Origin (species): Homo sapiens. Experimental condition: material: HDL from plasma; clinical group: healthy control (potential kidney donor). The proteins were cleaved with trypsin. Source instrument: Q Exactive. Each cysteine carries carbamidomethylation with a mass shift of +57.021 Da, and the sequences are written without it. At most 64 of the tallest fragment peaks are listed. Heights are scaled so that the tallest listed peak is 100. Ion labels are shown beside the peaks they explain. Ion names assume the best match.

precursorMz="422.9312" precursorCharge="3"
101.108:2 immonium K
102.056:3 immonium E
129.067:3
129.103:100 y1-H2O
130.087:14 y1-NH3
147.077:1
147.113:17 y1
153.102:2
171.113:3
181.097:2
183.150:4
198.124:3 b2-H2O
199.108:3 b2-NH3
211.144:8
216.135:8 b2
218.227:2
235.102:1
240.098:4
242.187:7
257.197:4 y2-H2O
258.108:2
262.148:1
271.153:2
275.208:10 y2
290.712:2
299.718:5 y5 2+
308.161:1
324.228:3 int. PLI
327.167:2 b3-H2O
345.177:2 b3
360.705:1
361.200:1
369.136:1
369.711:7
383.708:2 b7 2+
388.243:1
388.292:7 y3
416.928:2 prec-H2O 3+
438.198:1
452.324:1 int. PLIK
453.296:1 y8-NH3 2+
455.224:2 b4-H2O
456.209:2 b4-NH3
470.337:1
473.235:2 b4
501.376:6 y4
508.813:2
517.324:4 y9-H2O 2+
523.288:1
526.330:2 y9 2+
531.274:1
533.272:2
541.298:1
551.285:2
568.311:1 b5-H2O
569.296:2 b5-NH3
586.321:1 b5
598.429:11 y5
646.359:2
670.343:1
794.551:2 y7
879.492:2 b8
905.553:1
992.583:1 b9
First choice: SKEQLT(-h2o)PLIKK (90%)
PTMs: dehydration on T6
Formula: C58H103N15O16
Monoisotopic mass: 1265.7707 Da
Mass error: +0.8 ppm
Share of listed intensity explained: 76%
From protein: Apolipoprotein A-II (APOA2, P02652)
Residues: 68-78
Precursor neutral mass: 1265.772 Da
Order taken from the database: S1-K2